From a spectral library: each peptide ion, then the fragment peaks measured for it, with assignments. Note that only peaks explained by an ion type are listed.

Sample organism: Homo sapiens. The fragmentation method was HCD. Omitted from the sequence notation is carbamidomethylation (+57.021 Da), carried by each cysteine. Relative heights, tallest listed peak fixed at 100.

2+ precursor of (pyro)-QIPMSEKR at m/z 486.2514
175.119 16 y1
197.129 24 a2
201.106 20 int(PM-CO)
225.123 2 b2
229.100 8 int(PM)
286.185 1 y2-NH3
298.123 2 int(PMS-H2O)
303.214 23 y2
316.132 3 int(PMS)
322.176 10 b3
325.668 3 y5++
365.189 7 y6-H2O++
374.194 100 y6++
432.256 6 y3
445.175 4 int(PMSE)
501.278 2 y4-H2O
502.263 2 y4-NH3
519.289 56 y4
573.270 2 int(PMSEK)
632.318 2 y5-H2O
633.307 2 y5-NH3
650.329 43 y5
729.368 2 y6-H2O
730.361 3 y6-NH3
747.381 46 y6
Estimated probability: 0.99

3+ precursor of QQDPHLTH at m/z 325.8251
101.071 16 a1
110.071 100 imm(H)
129.066 27 y2++
156.076 81 y1
207.125 12 int(PH-CO)
223.155 10 int(HL-CO)
235.118 42 int(PH)
239.113 30 b2-H2O
240.097 31 b2-NH3
251.150 24 int(HL)
254.137 78 y4++
257.123 41 b2
293.656 8 y5-H2O++
302.663 87 y5++
352.197 14 y3-H2O
354.140 54 b3-H2O
355.125 13 b3-NH3
370.207 27 y3
415.693 11 y7-NH3++
507.266 26 y4
Estimated probability: 0.99

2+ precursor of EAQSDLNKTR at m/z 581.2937
101.071 28 imm(Q)
102.056 5 a1
112.088 8 imm(R-NH3)
173.092 14 a2
175.119 29 y1
183.076 19 b2-H2O
200.104 12 int(AQ)
201.089 10 b2
276.168 14 y2
311.135 22 b3-H2O
329.148 5 b3
404.264 9 y3
417.225 7 y7++
472.253 18 y8-H2O++
472.746 36 y8-NH3++
481.256 21 y8++
516.777 18 y9++
518.304 21 y4
572.293 100 precursor-H2O++
631.390 34 y5
746.417 31 y6
816.423 4 y7-NH3
833.448 79 y7
944.484 9 y8-NH3
961.504 24 y8
Estimated probability: 0.90